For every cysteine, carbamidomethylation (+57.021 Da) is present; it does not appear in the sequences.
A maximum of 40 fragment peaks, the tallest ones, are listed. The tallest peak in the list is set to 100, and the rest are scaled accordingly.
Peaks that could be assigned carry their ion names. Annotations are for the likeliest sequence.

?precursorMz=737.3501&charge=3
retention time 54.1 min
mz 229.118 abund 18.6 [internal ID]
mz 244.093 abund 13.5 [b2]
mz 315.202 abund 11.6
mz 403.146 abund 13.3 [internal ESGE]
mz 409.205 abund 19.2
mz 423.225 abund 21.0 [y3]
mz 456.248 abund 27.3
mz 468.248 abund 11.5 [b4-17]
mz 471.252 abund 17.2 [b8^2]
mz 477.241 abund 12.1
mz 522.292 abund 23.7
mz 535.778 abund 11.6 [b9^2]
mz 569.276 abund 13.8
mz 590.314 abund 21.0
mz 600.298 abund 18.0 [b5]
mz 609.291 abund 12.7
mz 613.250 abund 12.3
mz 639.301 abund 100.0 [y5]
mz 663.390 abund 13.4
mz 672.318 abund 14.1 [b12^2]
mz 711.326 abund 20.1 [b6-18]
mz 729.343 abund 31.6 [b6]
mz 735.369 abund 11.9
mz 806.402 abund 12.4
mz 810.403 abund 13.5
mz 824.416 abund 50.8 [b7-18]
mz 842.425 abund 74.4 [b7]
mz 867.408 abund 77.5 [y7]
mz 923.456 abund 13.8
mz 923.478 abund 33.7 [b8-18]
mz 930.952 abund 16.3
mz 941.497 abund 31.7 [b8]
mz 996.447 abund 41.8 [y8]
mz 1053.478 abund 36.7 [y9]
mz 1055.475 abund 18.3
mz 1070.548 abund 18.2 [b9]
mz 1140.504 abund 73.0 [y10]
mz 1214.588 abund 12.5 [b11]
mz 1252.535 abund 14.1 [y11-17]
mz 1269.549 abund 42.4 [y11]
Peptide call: ENKIDELVESGEEVSEFEK (confidence 0.99)
Elemental formula: C94H148N22O39 | Calculated mass: 2209.0274 Da | Matched intensity: 76% | Bonds covered: 11 of 18 | Precursor neutral mass: 2209.028 Da

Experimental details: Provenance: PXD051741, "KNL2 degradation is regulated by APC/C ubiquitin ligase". The biological material was derived from Arabidopsis thaliana. Recorded for this sample: extract: IgG bead affinity purification, in-gel tryptic digest. Enzyme used for proteolysis: trypsin. Instrument of acquisition: maXis.